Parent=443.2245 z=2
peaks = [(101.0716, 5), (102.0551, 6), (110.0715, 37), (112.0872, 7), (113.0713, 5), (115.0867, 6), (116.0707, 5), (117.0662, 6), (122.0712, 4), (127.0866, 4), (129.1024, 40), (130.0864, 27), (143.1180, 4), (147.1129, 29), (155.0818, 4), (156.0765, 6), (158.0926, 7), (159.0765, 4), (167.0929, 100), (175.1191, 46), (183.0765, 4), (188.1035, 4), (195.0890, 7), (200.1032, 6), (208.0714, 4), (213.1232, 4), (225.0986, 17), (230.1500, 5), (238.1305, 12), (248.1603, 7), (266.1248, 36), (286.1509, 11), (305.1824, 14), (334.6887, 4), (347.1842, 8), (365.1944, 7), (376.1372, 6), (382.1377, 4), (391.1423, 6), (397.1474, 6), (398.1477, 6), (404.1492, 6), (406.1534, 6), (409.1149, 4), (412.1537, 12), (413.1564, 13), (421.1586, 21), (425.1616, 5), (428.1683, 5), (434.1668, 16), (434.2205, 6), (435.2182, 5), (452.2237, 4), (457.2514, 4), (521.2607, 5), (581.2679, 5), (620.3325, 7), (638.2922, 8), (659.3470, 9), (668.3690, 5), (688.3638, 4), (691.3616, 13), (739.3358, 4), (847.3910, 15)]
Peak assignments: y1 = 147.1129, y2 = 248.1603, y3 = 305.1824, y4 = 434.2205, y5 = 521.2607, y6 = 620.3325, y7 = 691.3616, b2 = 266.1248, b3 = 365.1944, b4 = 452.2237, b5 = 581.2679, b6 = 638.2922, b7 = 739.3358, y1-H2O = 129.1024, y1-NH3 = 130.0864, y2-H2O = 230.1500, b3-H2O = 347.1842, a1 = 167.0929, a2 = 238.1305, internal-GT = 159.0765, imm. E = 102.0551, imm. H = 110.0715
First choice: H(cam)AVSEGTK
Conf.: 0.45
Not ruled out: (cam)-HAVSEGTK, probability 0.40
Too few site-determining ions to place the modification firmly.

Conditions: The origin of the sample is Homo sapiens. Tape-stripped stratum corneum; RapiGest extraction with sonication and heating, TCEP reduction, iodoacetamide alkylation, trypsin digestion, Oasis HLB desalting; label-free LC-MS/MS on Q Exactive. Conditions of this sample: material: skin stratum corneum (tape strip); clinical group: actinic keratosis lesion. Proteolytic enzyme: trypsin. Acquisition details: instrument Q Exactive, fragmentation HCD.